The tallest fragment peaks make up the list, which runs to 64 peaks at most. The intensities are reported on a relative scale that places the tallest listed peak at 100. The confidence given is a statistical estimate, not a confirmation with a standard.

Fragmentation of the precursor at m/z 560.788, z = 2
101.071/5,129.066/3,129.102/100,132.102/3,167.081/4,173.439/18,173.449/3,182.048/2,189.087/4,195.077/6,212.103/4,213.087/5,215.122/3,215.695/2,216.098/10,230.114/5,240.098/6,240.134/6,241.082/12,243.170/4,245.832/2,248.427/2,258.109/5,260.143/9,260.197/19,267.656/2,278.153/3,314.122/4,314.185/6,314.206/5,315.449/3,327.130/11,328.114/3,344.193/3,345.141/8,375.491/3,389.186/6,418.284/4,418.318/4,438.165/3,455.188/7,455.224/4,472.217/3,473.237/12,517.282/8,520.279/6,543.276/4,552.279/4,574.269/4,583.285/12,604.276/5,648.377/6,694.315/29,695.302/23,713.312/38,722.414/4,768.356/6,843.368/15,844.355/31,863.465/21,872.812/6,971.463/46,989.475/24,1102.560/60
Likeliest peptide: QESQKEMKL 99%
Modified residues: none; Molecular formula: C46H81N13O17S; Calculated monoisotopic mass: 1119.5594 Da; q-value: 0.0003; Precursor neutral mass: 1119.561 Da; Residues whose order the peaks leave open: Q1-E2, E6-M7
Identified fragments:
101.071,a1
132.102,y1
216.098,internal SQ
230.114,a2
240.098,b2-H2O
241.082,b2-NH3
243.170,y2-NH3
258.109,b2
260.143,internal MK
260.197,y2
327.130,b3-H2O
328.114,b3-NH3
344.193,internal SQK
345.141,b3
389.186,internal KEM
455.188,b4-H2O
473.237,internal ESQK
517.282,internal KEMK
520.279,y4
552.279,precursor-NH3++
583.285,b5-H2O
648.377,y5
713.312,b6-NH3
843.368,b7-H2O
844.355,b7-NH3
863.465,y7
971.463,b8-H2O
989.475,b8

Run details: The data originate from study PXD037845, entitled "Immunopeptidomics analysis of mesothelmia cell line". The sample was taken from Homo sapiens. Peptides analyzed as is, no protease digest. Data acquired on Orbitrap Fusion.